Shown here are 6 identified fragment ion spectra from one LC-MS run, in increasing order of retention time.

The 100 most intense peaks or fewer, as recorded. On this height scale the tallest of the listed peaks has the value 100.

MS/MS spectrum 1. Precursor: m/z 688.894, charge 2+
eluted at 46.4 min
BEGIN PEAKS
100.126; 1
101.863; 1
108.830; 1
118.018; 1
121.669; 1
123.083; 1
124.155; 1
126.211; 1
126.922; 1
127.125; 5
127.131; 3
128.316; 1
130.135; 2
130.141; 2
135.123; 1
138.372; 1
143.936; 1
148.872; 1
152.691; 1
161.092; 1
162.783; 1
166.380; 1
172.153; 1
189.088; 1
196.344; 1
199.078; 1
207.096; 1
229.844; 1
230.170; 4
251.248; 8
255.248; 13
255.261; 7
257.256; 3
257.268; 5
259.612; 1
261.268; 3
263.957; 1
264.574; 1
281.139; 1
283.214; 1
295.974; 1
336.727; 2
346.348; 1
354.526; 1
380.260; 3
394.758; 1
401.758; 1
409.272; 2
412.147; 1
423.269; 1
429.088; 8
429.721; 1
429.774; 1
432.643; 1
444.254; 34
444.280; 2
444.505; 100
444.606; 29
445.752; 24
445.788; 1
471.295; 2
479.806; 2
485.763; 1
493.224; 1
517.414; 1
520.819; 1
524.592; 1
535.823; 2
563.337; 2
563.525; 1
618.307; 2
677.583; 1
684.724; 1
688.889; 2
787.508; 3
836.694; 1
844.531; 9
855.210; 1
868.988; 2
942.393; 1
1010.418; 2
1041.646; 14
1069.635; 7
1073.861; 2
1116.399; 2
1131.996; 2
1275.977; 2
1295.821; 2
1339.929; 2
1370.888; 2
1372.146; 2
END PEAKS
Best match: (+229.16)-K(+229.16)AEGPQTST 0.90
Peak annotations: 127.125 is tag reporter, 127.131 is tag reporter, 130.135 is tag reporter, 130.141 is tag reporter, 189.088 is y2-H2O, 207.096 is y2, 230.170 is cleaved tag, 471.295 is b5^2, 688.889 is prec^2, 787.508 is b3, 844.531 is b4, 1041.646 is a6, 1069.635 is b6

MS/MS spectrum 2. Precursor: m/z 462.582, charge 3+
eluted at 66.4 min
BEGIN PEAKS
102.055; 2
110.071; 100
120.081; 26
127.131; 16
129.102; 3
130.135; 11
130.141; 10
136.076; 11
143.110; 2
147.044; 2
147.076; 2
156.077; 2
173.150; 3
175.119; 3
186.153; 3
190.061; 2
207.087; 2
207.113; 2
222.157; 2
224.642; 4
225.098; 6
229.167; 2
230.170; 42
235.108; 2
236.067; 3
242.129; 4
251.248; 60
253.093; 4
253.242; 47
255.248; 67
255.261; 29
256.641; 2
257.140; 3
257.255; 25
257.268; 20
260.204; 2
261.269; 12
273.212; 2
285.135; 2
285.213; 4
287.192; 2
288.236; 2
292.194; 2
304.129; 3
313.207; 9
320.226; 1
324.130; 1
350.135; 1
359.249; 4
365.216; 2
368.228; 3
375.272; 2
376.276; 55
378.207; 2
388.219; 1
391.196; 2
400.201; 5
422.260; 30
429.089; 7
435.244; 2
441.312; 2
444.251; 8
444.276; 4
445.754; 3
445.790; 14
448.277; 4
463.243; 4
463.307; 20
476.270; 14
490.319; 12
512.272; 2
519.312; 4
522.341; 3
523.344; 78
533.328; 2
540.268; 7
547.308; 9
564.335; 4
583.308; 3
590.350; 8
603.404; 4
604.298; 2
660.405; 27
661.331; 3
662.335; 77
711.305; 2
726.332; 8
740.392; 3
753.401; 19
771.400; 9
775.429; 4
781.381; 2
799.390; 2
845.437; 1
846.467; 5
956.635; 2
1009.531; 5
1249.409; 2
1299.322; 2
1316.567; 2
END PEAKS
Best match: (+229.16)-M(+15.99)YADHFK(+229.16) 0.99
Peak annotations: 110.071 is imm H, 120.081 is imm F, 127.131 is tag reporter, 130.135 is tag reporter, 130.141 is tag reporter, 136.076 is imm Y, 230.170 is cleaved tag, 324.130 is internal ADH, 350.135 is internal YAD, 359.249 is y1-NH3, 376.276 is y1, 388.219 is y4^2, 476.270 is b2-CH4SO, 512.272 is a2, 523.344 is y2, 540.268 is b2, 547.308 is b3-CH4SO, 583.308 is a3, 660.405 is y3, 662.335 is b4-CH4SO, 726.332 is b4, 775.429 is y4, 799.390 is b5-CH4SO, 846.467 is y5, 1009.531 is y6

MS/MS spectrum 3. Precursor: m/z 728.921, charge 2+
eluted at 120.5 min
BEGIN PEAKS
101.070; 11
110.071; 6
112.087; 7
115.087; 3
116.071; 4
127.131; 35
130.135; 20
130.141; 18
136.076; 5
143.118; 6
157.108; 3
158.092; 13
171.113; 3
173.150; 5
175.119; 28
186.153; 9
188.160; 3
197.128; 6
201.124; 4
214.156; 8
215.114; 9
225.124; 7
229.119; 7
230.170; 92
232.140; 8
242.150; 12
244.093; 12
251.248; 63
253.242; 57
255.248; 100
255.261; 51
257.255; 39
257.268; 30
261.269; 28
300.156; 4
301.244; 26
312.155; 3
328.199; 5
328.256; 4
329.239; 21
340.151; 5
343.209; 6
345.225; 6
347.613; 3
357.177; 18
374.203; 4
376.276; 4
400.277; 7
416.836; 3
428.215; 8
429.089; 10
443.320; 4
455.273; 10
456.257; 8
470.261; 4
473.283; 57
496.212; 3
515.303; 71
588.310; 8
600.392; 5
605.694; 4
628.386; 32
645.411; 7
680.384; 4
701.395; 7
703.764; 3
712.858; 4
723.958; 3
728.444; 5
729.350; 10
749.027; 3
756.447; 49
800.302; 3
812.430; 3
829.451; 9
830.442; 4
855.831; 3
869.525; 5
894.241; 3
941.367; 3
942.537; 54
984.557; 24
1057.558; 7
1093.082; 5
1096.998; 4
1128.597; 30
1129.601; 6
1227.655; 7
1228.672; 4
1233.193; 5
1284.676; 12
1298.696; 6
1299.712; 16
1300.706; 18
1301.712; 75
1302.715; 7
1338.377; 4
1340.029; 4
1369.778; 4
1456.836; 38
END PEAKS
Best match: (+229.16)-VADLQIDQLGR 0.99
Peak annotations: 101.070 is imm Q, 112.087 is imm R-NH3, 127.131 is tag reporter, 130.135 is tag reporter, 130.141 is tag reporter, 157.108 is y1-H2O, 158.092 is y1-NH3, 175.119 is y1, 215.114 is y2-NH3, 230.170 is cleaved tag, 232.140 is y2, 300.156 is internal ADL, 301.244 is a1, 328.199 is y3-NH3, 329.239 is b1, 345.225 is y3, 357.177 is internal DLQ, 400.277 is b2, 428.215 is internal ADLQ, 455.273 is y4-H2O, 456.257 is y4-NH3, 470.261 is internal DLQI, 473.283 is y4, 515.303 is b3, 588.310 is y5, 600.392 is a4, 628.386 is b4, 701.395 is y6, 756.447 is b5, 812.430 is y7-NH3, 829.451 is y7, 869.525 is b6, 942.537 is y8, 984.557 is b7, 1057.558 is y9, 1128.597 is y10, 1129.601 is y10 isotope, 1456.836 is prec

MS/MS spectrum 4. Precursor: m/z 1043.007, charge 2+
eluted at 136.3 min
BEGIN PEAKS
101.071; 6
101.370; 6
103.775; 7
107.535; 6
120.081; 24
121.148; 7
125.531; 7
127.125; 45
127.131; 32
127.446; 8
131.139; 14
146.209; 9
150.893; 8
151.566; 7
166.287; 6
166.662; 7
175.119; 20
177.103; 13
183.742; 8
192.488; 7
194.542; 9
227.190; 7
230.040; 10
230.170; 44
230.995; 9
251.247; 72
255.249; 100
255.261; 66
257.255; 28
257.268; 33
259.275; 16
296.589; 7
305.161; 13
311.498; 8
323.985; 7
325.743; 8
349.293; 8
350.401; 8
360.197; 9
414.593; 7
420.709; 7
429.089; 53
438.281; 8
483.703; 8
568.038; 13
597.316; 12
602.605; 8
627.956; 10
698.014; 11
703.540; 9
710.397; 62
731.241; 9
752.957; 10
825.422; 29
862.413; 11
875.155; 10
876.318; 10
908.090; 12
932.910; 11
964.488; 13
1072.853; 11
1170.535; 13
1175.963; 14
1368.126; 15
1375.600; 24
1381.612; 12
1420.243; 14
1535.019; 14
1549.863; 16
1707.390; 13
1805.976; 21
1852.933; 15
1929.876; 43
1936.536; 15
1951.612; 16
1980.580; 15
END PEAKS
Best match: (+42.01)-AQSNK(+229.16)DETDDLFAGFR 0.90
Peak annotations: 101.071 is imm Q, 120.081 is imm F, 127.125 is tag reporter, 127.131 is tag reporter, 131.139 is tag reporter, 175.119 is y1, 230.170 is cleaved tag, 305.161 is y2-NH3, 597.316 is y5, 710.397 is y6, 825.422 is y7, 1170.535 is y10, 1375.600 is b10

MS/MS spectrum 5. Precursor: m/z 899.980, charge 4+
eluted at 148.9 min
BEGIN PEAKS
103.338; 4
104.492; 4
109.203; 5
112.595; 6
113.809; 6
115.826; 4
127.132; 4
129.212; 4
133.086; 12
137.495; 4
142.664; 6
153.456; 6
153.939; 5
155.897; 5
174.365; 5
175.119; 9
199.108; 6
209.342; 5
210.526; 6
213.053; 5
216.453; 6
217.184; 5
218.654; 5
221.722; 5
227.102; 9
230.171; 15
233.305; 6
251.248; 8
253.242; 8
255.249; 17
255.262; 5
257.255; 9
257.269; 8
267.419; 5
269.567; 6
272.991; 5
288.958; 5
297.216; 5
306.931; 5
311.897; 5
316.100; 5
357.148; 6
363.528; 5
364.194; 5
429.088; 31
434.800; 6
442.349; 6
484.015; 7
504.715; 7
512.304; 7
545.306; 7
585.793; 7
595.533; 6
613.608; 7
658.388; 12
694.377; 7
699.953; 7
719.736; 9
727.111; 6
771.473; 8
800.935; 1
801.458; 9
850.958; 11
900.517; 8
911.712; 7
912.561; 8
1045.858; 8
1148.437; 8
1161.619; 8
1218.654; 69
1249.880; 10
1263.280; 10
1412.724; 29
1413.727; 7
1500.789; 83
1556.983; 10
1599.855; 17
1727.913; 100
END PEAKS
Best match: (+229.16)-GAVDEC(+57.02)K(+229.16)PANVQVVTGTPEETANILAGLER 0.90
Peak annotations: 127.132 is tag reporter, 175.119 is y1, 199.108 is internal TP, 227.102 is internal PE, 230.171 is cleaved tag, 545.306 is y5, 658.388 is y6, 771.473 is y7, 1218.654 is b7, 1500.789 is b10, 1599.855 is b11, 1727.913 is b12

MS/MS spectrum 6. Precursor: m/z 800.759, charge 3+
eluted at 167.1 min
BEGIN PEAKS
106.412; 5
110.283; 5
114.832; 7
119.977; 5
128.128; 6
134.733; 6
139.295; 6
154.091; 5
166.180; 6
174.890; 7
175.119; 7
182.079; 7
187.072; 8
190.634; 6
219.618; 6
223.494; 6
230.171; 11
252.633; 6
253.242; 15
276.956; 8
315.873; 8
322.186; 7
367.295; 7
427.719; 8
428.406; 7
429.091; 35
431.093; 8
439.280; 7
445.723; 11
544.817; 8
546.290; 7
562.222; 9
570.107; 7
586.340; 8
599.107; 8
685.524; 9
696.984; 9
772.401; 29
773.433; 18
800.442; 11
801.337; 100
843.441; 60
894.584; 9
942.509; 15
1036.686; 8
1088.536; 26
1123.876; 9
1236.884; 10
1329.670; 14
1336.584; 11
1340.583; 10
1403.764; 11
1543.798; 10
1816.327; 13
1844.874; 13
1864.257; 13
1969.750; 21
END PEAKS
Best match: (+229.16)-EGGLGEAVLSAVGEEPGIMVTR 0.90
Peak annotations: 128.128 is tag reporter, 175.119 is y1, 230.171 is cleaved tag, 586.340 is b4, 772.401 is b6, 773.433 is y7, 843.441 is b7, 942.509 is b8, 1088.536 is y10

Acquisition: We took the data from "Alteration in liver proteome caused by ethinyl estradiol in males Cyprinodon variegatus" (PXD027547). The sample analysed here came from Cyprinodon variegatus. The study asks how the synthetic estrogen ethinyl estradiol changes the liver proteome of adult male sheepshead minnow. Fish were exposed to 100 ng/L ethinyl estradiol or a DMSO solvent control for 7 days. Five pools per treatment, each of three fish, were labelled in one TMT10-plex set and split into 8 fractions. Experimental condition: run type: fraction series; material: liver; sex: male; TMT mix: 5 ethinyl estradiol 100 ng/L pools and 5 solvent control (DMSO) pools; time: 7 days exposure. The protein sample was treated with trypsin for digestion. MS/MS acquired on LTQ Orbitrap Elite.